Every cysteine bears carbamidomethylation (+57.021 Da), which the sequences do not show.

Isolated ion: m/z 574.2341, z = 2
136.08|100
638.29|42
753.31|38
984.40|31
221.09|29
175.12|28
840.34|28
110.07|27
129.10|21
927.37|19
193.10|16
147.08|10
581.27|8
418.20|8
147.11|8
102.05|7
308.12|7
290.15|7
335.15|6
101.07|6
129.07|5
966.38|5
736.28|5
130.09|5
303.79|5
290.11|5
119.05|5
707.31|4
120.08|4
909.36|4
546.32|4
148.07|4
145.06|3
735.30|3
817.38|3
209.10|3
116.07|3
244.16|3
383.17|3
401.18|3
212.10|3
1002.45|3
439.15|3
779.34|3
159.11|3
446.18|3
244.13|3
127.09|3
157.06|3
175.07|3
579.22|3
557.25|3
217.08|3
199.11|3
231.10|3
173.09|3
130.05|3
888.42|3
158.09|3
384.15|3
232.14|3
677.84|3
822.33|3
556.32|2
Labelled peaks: 175.12 [y1] | 290.15 [y2] | 418.20 [y3] | 581.27 [y4] | 638.29 [y5] | 753.31 [y6] | 840.34 [y7] | 927.37 [y8] | 984.40 [y9] | 221.09 [b2] | 308.12 [b3] | 158.09 [y1-17] | 401.18 [y3-17] | 735.30 [y6-18] | 736.28 [y6-17] | 822.33 [y7-18] | 909.36 [y8-18] | 966.38 [y9-18] | 290.11 [b3-18] | 193.10 [a2] | 145.06 [int(GS)] | 147.08 [int(SS-28)] | 157.06 [int(SS-18)] | 175.07 [int(SS)] | 101.07 [imm(Q)] | 136.08 [imm(Y)]
Rank 1: YGSSN[Deamidated]GYQDR
Conf.: 99%
Modifications: deamidation on N5; Molecular formula: C47H66N14O20; Calculated mass: 1146.4578 Da; Error: -3.6 ppm; Share of listed intensity explained: 70%; Bonds covered: 9 of 9

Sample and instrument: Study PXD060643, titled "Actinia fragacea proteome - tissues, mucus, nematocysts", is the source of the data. organism=Actinia fragacea. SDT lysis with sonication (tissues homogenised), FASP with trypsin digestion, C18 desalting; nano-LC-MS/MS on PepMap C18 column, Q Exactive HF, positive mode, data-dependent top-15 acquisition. Proteins were proteolysed with trypsin. Note that the data were acquired on Q Exactive HF with HCD fragmentation.